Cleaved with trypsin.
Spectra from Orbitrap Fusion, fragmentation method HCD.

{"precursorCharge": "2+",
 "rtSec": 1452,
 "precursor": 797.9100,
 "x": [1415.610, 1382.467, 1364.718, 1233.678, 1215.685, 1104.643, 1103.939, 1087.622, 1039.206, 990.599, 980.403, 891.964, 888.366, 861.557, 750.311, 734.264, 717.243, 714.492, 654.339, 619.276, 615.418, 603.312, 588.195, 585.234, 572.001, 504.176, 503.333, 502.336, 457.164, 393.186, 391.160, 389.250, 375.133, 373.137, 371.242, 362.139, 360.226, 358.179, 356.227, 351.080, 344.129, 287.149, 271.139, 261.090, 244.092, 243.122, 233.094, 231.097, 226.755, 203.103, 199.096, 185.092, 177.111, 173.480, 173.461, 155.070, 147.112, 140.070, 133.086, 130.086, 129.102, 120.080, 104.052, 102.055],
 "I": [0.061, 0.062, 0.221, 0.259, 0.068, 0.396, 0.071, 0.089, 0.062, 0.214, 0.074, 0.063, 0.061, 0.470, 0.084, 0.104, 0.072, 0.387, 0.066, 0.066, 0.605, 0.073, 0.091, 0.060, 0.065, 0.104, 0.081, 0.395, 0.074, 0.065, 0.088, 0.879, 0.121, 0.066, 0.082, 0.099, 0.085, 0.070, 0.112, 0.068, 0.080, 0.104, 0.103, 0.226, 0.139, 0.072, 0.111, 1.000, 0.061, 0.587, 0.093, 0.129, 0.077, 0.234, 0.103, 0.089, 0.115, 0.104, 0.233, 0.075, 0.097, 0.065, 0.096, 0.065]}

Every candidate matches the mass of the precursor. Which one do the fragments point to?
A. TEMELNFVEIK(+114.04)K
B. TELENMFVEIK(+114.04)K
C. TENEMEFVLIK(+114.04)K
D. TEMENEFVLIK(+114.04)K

Candidate D.

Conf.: 0.99
What each peak is: 147.112 y1, 389.250 y2, 502.336 y3, 615.418 y4, 714.492 y5, 861.557 y6, 990.599 y7, 1104.643 y8, 1233.678 y9, 1364.718 y10, 231.097 b2, 362.139 b3, 734.264 b6, 980.403 b8, 129.102 y1-H2O, 130.086 y1-NH3, 371.242 y2-H2O, 1087.622 y8-NH3, 1215.685 y9-H2O, 344.129 b3-H2O, 588.195 b5-NH3, 717.243 b6-NH3, 203.103 a2, 233.094 internal-EM-CO, 244.092 internal-EN, 261.090 internal-EM, 356.227 internal-IK(+114.04), 360.226 internal-FVL, 373.137 internal-ENE, 375.133 internal-MEN, 391.160 internal-NEF, 504.176 internal-EMEN, 102.055 imm(E), 104.052 imm(M), 120.080 imm(F)